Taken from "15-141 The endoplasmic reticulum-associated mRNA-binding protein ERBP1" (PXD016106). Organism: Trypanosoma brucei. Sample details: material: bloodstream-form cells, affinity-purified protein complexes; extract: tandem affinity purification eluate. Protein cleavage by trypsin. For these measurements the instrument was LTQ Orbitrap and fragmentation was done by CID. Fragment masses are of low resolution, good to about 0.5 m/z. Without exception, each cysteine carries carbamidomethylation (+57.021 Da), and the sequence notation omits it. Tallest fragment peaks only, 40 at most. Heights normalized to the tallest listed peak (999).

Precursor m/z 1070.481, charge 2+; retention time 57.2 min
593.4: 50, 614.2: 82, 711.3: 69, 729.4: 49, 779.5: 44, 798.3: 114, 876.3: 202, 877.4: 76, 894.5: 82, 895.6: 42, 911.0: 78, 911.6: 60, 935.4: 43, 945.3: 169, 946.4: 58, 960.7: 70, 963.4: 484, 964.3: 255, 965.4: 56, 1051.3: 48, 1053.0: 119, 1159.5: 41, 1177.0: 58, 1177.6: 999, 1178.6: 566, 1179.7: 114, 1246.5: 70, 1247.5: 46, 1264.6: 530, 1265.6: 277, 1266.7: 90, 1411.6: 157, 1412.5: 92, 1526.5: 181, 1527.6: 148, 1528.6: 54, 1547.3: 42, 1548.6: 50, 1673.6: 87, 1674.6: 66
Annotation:
593.4: y5
779.5: y7
894.5: y8
1177.6: y11
1264.6: y12
1411.6: y13
1526.5: y14
1673.6: y15
911.0: y16++
960.7: y17++
614.2: b5
729.4: b6
876.3: b7
963.4: b8
1159.5: y11-H2O
711.3: b6-H2O
945.3: b8-H2O
935.4: a8
895.6: y8 isotope
946.4: b8-H2O isotope
964.3: b8 isotope
1178.6: y11 isotope
1265.6: y12 isotope
1412.5: y13 isotope
1527.6: y14 isotope
1674.6: y15 isotope
Interpretation: GYVFFDFSPGEDSVMDSIK 99%
Mods: none | Molecular formula: C98H138N20O32S | Intensity explained: 83% | Backbone bonds with an ion: 10 of 18 | From protein: RNA-binding protein (Tb06.26G9.840, Q587B0) | Position in protein: 312-330 | Neutral mass: 2138.947 Da